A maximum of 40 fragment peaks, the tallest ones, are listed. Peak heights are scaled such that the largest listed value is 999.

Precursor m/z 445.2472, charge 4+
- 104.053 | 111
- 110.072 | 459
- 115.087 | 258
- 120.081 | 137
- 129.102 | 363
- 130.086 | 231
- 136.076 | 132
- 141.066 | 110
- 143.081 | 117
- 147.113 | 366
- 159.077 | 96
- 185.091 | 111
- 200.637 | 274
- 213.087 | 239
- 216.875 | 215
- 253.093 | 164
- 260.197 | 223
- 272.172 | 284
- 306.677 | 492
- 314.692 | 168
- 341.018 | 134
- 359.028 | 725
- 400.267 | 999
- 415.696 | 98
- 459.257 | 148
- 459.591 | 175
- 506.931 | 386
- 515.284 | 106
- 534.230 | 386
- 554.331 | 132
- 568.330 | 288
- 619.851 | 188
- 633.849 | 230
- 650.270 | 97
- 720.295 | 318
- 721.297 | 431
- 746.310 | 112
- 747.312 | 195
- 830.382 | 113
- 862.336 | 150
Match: LRNMLIRTHMHDLK (0.90)
PTMs: none
Elemental formula: C76H132N26O19S2
Error: -0.4 ppm
Matched intensity: 27%
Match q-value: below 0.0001
Observed mass: 1776.960 Da
Peak labels: 104.05: immonium M | 110.07: immonium H | 129.10: y1-H2O | 130.09: y1-NH3 | 147.11: y1 | 260.20: y2 | 506.93: b12^3 | 568.33: b9^2 | 633.85: b10^2

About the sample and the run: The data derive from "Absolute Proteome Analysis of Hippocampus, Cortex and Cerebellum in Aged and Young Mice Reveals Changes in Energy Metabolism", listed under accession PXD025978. Sample from Mus musculus. Recorded for this sample: strain: C57BL/10J; extract: SDS lysate, MED FASP LysC and trypsin digest. Enzymatic digestion was performed using trypsin. Instrument: Q Exactive HF, HCD.